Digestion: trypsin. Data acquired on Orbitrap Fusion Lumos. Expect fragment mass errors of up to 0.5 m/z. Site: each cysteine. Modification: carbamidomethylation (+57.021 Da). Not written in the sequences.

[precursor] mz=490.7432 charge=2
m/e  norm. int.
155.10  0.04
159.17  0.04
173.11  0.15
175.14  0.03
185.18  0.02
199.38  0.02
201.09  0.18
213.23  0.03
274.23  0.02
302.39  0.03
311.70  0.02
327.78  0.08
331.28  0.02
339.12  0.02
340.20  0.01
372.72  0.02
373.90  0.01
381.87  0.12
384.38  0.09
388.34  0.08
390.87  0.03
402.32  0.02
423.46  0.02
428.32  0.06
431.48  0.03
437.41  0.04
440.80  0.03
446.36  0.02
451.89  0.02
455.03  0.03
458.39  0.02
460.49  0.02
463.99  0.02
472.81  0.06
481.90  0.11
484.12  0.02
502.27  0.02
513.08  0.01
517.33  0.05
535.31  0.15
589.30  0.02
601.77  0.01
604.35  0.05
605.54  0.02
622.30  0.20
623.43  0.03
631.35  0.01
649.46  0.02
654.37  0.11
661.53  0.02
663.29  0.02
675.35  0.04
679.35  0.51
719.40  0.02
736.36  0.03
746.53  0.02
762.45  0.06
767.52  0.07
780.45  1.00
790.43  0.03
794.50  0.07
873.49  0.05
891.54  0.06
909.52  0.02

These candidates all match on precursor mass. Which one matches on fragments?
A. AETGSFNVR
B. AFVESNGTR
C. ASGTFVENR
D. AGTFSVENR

Choice A (AETGSFNVR). In terms of matched b and y ions, the counts are 15 for A, 6 for B, 6 for C and 7 for D.

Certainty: high
Assignments:
173.11: a_2
175.14: y_1
201.09: b_2
381.87: y_7-18^2
388.34: y_3
390.87: y_7^2
428.32: b_5-18
481.90: precursor-18^2
517.33: y_4-18
535.31: y_4
604.35: y_5-18
605.54: y_5-18 M+1
622.30: y_5
623.43: y_5 M+1
679.35: y_6
762.45: y_7-18
780.45: y_7